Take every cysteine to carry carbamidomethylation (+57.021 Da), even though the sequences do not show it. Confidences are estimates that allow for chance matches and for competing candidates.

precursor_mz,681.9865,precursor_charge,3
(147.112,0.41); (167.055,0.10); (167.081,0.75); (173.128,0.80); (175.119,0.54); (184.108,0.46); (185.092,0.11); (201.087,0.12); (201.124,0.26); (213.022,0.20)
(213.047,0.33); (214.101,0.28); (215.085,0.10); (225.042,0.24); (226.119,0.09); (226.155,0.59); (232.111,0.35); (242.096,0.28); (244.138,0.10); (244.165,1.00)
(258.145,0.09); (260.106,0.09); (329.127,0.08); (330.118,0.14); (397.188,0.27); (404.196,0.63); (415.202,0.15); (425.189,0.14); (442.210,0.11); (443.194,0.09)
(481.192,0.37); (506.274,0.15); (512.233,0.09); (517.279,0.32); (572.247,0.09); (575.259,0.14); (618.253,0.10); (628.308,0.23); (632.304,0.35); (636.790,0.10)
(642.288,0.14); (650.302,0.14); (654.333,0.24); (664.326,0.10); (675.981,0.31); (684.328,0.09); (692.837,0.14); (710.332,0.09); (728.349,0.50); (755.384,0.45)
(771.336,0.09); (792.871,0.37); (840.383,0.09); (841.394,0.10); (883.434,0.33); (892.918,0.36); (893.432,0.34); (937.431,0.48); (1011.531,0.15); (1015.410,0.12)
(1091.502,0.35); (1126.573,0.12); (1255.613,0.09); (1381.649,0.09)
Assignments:
  244.165 y2
  173.128 internal SI-CO
  404.196 y3
  226.155 y2-H2O
  728.349 y12++
  755.384 y6
  147.112 y1
  792.871 y13++
  892.918 y15++
  232.111 a2
  883.434 y7
  517.279 y4
  675.981 precursor-H2O+++
  242.096 b2-H2O
  201.124 internal SI
  654.333 y5
  628.308 y10++
  506.274 y8++
  1011.531 y8
  642.288 b6-H2O
  330.118 b3-NH3
  692.837 y11++
  1126.573 y9
  1015.410 b9-H2O
  201.087 internal EA
  442.210 b4-H2O
  572.247 b5-NH3
  260.106 b2
  771.336 b7-H2O
  443.194 b4-NH3
  1255.613 y10
  684.328 y11-NH3++
  329.127 b3-H2O
Potential peptides:
  QMSIEAEEDKQTHLCPK	near certain
Mods: only the fixed ones; Formula: C84H138N24O31S2; Error: -1.2 ppm; Share of listed intensity explained: 57%; Bond coverage: 14 of 16; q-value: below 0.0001; Protein: Uncharacterized protein (DPMN_177718, A0A9D4EDT3); Species: Dreissena polymorpha

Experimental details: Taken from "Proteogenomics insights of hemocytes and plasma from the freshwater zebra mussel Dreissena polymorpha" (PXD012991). The analysed material came from Dreissena polymorpha. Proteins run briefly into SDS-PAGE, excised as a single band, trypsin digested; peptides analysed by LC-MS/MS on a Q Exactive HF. Protease used: trypsin.